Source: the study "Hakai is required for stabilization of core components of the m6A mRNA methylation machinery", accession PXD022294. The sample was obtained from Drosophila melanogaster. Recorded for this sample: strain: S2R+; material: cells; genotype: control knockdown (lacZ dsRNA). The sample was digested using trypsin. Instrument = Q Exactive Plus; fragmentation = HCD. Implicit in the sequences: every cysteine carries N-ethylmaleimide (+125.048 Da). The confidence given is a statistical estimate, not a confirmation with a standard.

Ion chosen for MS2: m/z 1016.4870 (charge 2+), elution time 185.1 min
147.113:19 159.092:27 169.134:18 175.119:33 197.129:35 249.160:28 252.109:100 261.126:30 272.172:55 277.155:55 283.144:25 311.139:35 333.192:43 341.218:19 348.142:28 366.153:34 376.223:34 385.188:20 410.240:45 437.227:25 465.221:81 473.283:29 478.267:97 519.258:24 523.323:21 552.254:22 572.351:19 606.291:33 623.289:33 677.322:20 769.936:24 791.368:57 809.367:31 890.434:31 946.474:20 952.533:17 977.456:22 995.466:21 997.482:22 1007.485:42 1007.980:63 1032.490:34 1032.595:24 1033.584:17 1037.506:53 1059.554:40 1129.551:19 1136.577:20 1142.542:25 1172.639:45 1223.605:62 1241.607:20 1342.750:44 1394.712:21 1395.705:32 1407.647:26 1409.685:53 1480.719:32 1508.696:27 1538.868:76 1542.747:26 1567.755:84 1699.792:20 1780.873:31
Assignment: HNNVSAWSVFVNASGEWK, very high, 99%
PTMs: none | Calculated mass: 2030.9599 Da | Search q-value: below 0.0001 | Protein: N-terminal kinase-like protein (yata, Q9VAH7) | Organism: Drosophila melanogaster | Residues whose order the peaks leave open: H1-N2, G15-E16
Peak assignments: 252.109: b2; 1567.755: y14; 465.221: b4; 1007.980: p-NH3(2+); 1223.605: y11; 791.368: y7; 1409.685: y12; 1037.506: y9; 333.192: y2; 1007.485: p-H2O(2+); 366.153: b3; 623.289: b6; 606.291: y5; 1480.719: y13; 1780.873: y16; 809.367: b7; 890.434: y8; 348.142: b3-H2O; 159.092: W immonium; 1142.542: b10; 437.227: a4; 519.258: y4; 552.254: b5; 977.456: b9-H2O; 995.466: b9; 677.322: y6; 1241.607: b11; 1699.792: b16; 1136.577: y10; 147.113: y1